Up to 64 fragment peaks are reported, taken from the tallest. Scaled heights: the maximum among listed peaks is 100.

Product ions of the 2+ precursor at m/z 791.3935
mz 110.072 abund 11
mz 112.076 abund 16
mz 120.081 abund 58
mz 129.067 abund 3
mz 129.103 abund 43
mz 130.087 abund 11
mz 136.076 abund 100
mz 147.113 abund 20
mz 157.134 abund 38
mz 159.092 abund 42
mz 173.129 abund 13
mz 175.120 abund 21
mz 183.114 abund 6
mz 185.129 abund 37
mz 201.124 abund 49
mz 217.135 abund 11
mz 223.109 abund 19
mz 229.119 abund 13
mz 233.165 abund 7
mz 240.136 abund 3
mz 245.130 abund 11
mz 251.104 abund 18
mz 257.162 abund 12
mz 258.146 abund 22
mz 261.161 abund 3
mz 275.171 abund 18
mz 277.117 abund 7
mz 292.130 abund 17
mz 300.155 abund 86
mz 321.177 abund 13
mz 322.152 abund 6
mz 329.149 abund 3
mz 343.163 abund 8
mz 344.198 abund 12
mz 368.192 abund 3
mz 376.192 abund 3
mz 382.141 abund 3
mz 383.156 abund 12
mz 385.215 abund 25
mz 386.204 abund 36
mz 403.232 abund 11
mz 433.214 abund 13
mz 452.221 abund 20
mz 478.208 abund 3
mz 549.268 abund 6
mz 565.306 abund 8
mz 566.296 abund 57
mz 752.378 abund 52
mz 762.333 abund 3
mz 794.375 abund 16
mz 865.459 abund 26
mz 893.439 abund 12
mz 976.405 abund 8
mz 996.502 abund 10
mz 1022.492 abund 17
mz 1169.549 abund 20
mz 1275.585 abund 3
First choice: ALDIFEVNDIMSSK 99%
Formula: C69H112N16O24S | Error: -2.0 ppm | Explained intensity: 36% | Bonds covered: 10 of 13 | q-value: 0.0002 | Precursor neutral mass: 1580.772 Da | Order not fixed by the main ion series: A1-L2, N8-D9
Fragment ions:
* 147.113 = y1
* 321.177 = y3
* 452.221 = y4
* 565.306 = y5
* 794.375 = y7
* 893.439 = y8
* 1022.492 = y9
* 1169.549 = y10
* 185.129 = b2
* 300.155 = b3
* 129.103 = y1-18
* 130.087 = y1-17
* 157.134 = a2
* 329.149 = internal VND
* 343.163 = internal EVN
* 120.081 = imm. F

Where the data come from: Material from Arabidopsis thaliana was analysed. The sample: strain: Col-0; material: roots; treatment: naphthyl acetic acid; dose: 5 µM; time: 3 days after treatment (17 days growth); medium: 0.3x Murashige and Skoog, 1% sucrose, liquid; extract: anti-GFP co-immunoprecipitation of crosslinked microsomes. Protease for the digest: trypsin. MS used: Q Exactive.